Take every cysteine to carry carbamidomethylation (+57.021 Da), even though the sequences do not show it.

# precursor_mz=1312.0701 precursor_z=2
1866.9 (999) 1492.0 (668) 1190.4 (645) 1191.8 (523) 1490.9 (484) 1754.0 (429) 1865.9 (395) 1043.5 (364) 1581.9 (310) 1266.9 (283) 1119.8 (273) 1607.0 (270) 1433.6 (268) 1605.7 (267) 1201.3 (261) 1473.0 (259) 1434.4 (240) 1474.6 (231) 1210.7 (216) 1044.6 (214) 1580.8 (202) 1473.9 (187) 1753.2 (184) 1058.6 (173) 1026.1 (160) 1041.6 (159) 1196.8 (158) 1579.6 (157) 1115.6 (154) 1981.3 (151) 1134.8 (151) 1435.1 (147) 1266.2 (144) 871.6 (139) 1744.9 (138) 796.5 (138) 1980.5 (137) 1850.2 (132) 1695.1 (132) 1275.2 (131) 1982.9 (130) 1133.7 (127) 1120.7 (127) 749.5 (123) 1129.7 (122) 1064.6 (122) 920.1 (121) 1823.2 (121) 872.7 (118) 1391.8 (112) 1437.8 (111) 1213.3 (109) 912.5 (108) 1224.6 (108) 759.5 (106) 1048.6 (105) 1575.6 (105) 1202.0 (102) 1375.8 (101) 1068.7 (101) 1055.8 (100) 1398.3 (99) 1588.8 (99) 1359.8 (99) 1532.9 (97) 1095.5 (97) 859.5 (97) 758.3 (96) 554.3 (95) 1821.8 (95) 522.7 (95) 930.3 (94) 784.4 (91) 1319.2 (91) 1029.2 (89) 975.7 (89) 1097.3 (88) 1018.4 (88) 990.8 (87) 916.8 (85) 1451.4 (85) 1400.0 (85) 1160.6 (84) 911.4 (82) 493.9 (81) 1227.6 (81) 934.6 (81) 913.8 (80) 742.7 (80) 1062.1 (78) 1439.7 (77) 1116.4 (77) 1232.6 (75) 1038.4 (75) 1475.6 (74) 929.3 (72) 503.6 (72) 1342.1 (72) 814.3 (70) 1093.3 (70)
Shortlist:
#1 DYSEFCKLFNSVDFLNFEYEG, probability 99%
Formula: C121H163N25O39S; Theoretical neutral mass: 2622.1261 Da; Precursor mass error: -0.2 ppm; Matched intensity: 25%; Protein match: Acid phosphatase (pho1, P08091); Protein positions: 264-284; Protein's organism: Schizosaccharomyces pombe; Residues the ladder does not order: D1-S3, E4-C6, N10-S11, N16-G21
Peak identities: 758.3 -> y6 | 784.4 -> b6-H2O | 871.6 -> y7 | 912.5 -> b7-H2O | 930.3 -> b7 | 1018.4 -> y8 | 1043.5 -> b8 | 1044.6 -> b8 isotope | 1129.7 -> y18++ | 1133.7 -> y9 | 1190.4 -> b9 | 1232.6 -> y10 | 1391.8 -> b11 | 1433.6 -> y12 | 1490.9 -> b12 | 1580.8 -> y13 | 1588.8 -> b13-NH3 | 1605.7 -> b13 | 1821.8 -> y15 | 1865.9 -> b15

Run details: Biological source: Schizosaccharomyces pombe OY26. Sample conditions: strain: oy26; material: whole cell lysate; extract: in-gel digest with AspN. Cleavage enzyme: Asp-N. The measurements used LTQ Orbitrap Elite as the mass spectrometer and CID for fragmentation. MS2 resolution: low (0.5 m/z tolerance).